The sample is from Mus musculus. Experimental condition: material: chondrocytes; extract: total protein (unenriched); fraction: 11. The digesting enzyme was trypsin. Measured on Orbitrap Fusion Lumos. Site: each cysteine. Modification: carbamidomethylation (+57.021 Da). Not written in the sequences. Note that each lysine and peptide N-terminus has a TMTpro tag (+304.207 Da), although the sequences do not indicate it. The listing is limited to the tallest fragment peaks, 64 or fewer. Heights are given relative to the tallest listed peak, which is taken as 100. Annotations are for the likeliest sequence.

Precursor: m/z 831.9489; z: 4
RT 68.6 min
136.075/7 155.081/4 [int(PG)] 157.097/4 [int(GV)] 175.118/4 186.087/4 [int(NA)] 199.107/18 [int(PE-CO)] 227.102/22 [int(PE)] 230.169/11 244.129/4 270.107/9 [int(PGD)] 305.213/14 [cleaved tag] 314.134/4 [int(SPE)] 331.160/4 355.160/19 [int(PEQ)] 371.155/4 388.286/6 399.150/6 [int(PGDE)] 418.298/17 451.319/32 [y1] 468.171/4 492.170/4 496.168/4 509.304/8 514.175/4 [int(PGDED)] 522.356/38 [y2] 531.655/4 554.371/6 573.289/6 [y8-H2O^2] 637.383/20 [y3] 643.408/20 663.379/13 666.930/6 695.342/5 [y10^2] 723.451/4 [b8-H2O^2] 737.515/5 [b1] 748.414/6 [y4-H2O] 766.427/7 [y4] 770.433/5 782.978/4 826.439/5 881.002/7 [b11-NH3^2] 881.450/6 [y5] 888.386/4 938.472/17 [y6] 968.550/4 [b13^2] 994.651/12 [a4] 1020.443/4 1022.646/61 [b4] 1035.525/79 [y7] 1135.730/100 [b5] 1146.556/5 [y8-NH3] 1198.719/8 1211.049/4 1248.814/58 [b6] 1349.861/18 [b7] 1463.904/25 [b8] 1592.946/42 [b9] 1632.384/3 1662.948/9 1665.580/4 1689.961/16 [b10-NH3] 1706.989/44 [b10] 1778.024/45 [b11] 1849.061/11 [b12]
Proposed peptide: KEGVILTNENAASPEQPGDEDAK 99%
Monoisotopic mass: 3323.7667 Da
Observed mass: 3323.766 Da
Residues whose order the peaks leave open: E2-V4, P14-Q16